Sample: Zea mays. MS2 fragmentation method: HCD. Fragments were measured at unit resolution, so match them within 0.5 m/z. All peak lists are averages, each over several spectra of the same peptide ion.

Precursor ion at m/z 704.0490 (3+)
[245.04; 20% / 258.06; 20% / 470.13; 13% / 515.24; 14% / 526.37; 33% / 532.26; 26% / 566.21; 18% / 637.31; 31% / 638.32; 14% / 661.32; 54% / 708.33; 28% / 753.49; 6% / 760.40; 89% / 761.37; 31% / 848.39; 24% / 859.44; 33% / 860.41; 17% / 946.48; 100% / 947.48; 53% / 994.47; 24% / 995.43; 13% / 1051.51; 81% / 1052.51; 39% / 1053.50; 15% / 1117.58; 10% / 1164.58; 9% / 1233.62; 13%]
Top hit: LMLAHAASAQGISVVEQISGK (high, 99%)
Elemental formula: C91H156N26O29S
Theoretical neutral mass: 2109.1252 Da
Bond coverage: 11 of 20
Order not shown by the fragments: L1-M2, L3-H5, S8-Q10, Q17-K21
Assigned peaks: 946.48 -> y9, 760.40 -> y7, 1051.51 -> b11, 661.32 -> y6, 947.48 -> y9 13C, 1052.51 -> b11 13C, 526.37 -> b11 2+, 859.44 -> y8, 761.37 -> y7 13C, 637.31 -> b6, 708.33 -> b7, 532.26 -> y5, 994.47 -> b10, 848.39 -> b9-H2O, 245.04 -> b2, 566.21 -> b5, 860.41 -> y8 13C, 638.32 -> b6 13C, 515.24 -> y5-NH3, 1233.62 -> b13-H2O, 995.43 -> b10 13C, 1164.58 -> b12